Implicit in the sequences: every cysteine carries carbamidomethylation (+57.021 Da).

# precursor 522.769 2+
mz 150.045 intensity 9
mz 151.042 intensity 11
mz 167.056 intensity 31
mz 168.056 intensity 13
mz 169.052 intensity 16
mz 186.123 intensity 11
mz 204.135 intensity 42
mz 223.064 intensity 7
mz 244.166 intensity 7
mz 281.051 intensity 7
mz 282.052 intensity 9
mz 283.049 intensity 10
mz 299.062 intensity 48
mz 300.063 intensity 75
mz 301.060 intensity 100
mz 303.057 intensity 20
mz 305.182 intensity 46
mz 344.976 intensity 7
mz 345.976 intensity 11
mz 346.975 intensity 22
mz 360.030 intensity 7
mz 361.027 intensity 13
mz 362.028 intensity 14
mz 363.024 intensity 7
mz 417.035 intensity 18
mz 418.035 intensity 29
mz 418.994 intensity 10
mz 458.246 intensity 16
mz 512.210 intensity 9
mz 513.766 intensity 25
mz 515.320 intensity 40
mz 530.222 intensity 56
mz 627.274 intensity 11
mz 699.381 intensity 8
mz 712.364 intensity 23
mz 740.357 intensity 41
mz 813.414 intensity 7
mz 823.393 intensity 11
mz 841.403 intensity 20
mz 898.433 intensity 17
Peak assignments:
m/z 204.135: y2 +GK
m/z 305.182: y3 +T
m/z 515.320: y5 +PI
m/z 458.246: y8^2 +ERD
m/z 530.222: b4
m/z 627.274: b5 +P
m/z 740.357: b6 +I
m/z 841.403: b7 +T
m/z 898.433: b8 +G
m/z 186.123: y2-H2O
m/z 512.210: b4-H2O
m/z 823.393: b7-H2O
m/z 712.364: a6
m/z 813.414: a7
m/z 513.766: prec-H2O^2
Proposed peptide: EERDPITGK
ID confidence: 0.99
PTMs: none
Calculated mass: 1043.5247 Da
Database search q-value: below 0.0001
Source protein: DNA-directed RNA polymerase subunit beta' (rpoC, O67763)
Precursor neutral mass: 1043.523 Da
Residues whose order the peaks leave open: E2-D4

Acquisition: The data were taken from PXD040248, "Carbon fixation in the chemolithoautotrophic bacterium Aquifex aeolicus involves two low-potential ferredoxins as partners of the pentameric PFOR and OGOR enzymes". The sample analysed here came from Aquifex aeolicus. The sample: strain: VF5; material: cells; medium: SME mineral medium with thiosulfate under H2/CO2; time: late exponential phase; extract: total protein extract (5% SDS), S-Trap digestion. Protease for the digest: trypsin. Data were collected with HCD fragmentation on Q Exactive.